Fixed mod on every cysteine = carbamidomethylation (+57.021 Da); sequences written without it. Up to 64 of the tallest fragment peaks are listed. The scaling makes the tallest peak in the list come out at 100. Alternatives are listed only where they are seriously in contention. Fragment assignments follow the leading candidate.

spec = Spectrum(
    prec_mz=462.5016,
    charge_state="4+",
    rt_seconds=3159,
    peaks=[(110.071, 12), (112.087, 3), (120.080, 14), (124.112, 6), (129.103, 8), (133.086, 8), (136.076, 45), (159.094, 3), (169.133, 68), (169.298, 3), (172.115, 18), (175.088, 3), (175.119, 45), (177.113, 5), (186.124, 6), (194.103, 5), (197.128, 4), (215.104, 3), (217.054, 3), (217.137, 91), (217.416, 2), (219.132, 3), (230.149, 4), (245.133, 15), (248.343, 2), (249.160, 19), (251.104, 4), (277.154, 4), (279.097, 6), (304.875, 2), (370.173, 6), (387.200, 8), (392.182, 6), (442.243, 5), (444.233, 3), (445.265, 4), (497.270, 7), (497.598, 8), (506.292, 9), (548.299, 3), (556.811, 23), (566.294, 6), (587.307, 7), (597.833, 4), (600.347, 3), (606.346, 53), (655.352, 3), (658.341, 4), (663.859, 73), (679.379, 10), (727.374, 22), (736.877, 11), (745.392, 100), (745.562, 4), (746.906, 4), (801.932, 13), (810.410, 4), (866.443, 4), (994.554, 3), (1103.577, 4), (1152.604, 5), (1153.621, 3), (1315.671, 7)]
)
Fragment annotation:
175.119  y1
387.200  y3
194.103  y3++
727.374  y7
442.243  y8++
506.292  y9++
663.859  y12++
745.392  y13++
497.270  y13+++
801.932  y14++
245.133  b2
370.173  y3-NH3
866.443  y8-NH3
994.554  y9-NH3
655.352  y12-NH3++
736.877  y13-NH3++
217.137  a2
169.133  int VP-CO
197.128  int VP
249.160  int IY-CO
277.154  int IY
392.182  int YEV
112.087  Imm-R-NH3
136.076  Imm-Y
Suggested sequence: LMIYEVSKRPSGVPDR
Confidence in the match: very strong
Mass error: +0.1 ppm; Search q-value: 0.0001; Protein match: Immunoglobulin lambda variable 2-8 (IGLV2-8, P01709); Organism: Homo sapiens

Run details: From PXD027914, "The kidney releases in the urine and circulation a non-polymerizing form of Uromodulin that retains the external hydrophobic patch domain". Derived from Homo sapiens. Recorded for this sample: material: urine; method: Orbitrap Exploris 480, FAIMS 3 compensation voltages, 180 min gradient. Cleavage enzyme: trypsin. Peptides were fragmented with HCD.